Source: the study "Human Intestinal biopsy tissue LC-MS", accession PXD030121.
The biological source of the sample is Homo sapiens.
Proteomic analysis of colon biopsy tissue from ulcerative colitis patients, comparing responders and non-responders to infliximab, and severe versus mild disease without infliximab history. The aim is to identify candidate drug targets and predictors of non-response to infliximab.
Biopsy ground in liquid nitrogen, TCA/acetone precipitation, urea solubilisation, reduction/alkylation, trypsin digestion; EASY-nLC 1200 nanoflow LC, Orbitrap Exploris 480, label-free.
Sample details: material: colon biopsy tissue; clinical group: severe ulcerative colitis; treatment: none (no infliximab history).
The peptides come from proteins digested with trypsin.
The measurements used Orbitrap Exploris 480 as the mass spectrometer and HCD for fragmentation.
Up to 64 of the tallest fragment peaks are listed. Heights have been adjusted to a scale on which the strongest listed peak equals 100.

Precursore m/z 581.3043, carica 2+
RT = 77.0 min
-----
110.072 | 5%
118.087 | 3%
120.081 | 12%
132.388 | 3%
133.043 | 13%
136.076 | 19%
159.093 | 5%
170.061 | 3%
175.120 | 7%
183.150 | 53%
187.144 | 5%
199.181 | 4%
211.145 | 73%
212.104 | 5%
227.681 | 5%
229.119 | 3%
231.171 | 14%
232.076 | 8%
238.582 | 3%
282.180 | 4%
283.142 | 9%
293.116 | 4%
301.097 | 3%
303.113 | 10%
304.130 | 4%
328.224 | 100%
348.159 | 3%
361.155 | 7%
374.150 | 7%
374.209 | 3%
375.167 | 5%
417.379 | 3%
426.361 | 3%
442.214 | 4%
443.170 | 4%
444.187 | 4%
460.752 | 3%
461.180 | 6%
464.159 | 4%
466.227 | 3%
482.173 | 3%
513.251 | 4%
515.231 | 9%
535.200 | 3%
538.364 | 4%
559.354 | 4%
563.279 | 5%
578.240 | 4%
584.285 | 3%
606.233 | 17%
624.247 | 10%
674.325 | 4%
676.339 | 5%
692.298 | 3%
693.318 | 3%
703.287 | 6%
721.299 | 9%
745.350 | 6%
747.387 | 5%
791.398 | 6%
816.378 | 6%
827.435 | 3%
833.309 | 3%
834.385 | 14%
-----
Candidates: {"AAC[Carbamidomethyl]ASYPIPLV": "99%"}
Modified residues: carbamidomethylation on C3; Molecular formula: C53H84N12O15S; Mass error: +3.5 ppm; Intensity explained: 44%; Bond coverage: 8 of 10; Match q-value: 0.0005; Protein match: Pro-cathepsin H (CTSH, P09668); Location: 325-335; Organism: Homo sapiens; Precursor neutral mass: 1160.594 Da; Peptide ends: one end was not made by the enzyme
Identified fragments:
mz,ion
118.087,y1
231.171,y2
328.224,y3
538.364,y5
303.113,b3
374.150,b4
461.180,b5
624.247,b6
721.299,b7
834.385,b8
443.170,b5-H2O
606.233,b6-H2O
703.287,b7-H2O
816.378,b8-H2O
348.159,SYP internal
374.209,YPI internal
482.173,C[Carbamidomethyl]ASY internal
133.043,imm C(cam)
136.076,imm Y